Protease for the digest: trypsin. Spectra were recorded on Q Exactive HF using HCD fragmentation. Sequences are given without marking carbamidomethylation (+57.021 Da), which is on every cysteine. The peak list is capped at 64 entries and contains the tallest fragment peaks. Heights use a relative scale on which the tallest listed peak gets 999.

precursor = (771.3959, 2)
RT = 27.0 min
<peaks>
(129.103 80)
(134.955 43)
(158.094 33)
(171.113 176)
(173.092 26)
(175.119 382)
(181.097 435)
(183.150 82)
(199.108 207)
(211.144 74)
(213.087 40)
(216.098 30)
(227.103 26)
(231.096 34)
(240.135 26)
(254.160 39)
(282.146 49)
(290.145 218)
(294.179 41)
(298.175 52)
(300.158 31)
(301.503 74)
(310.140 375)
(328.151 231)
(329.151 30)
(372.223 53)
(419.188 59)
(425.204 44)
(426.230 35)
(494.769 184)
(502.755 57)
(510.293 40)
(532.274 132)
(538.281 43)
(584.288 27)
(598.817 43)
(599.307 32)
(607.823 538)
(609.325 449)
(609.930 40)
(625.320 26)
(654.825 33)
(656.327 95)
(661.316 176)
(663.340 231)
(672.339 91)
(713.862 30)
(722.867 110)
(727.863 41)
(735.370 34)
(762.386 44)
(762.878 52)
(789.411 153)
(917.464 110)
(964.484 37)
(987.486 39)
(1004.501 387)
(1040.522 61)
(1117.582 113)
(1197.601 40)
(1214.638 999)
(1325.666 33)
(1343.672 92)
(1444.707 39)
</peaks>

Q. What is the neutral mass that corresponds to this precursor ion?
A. 1540.777 Da, from (m/z − 1.00728) × 2.

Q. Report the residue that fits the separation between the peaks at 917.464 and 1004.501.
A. The two peaks differ by 87.037; this matches serine (S), residue mass 87.032.

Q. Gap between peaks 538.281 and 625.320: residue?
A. Peak-to-peak difference 87.039; matches serine (S), residue mass 87.032.

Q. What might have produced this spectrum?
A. PTEPLSQKEIEDR
Probability correct: 99%
Next best: none

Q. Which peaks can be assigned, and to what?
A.
m/z 1214.638: y10+
m/z 607.823: y10++
m/z 181.097: b2-H2O+
m/z 1004.501: y8+
m/z 175.119: y1+
m/z 310.140: b3-H2O+
m/z 663.340: y11-H2O++
m/z 328.151: b3+
m/z 290.145: y2+
m/z 199.108: b2+
m/z 171.113: a2+
m/z 661.316: y5+
m/z 789.411: y6+
m/z 532.274: y4+
m/z 1117.582: y9+
m/z 722.867: y12++
m/z 917.464: y7+
m/z 1343.672: y11+
m/z 672.339: y11++
m/z 183.150: internal PL-CO
m/z 211.144: internal PL
m/z 419.188: y3+
m/z 502.755: y8++
m/z 762.878: p-NH3++
m/z 298.175: internal PLS
m/z 425.204: b4+
m/z 762.386: p-H2O++
m/z 538.281: b5+
m/z 598.817: y10-H2O++
m/z 510.293: a5+
m/z 1197.601: y10-NH3+
m/z 213.087: internal TE-H2O
m/z 987.486: y8-NH3+
m/z 231.096: internal TE
m/z 735.370: b7-H2O+
m/z 1325.666: y11-H2O+
m/z 158.094: y1-NH3+
m/z 599.307: y10-NH3++
m/z 300.158: a3+
m/z 216.098: internal SQ
m/z 713.862: y12-H2O++
m/z 625.320: b6+
m/z 227.103: internal EP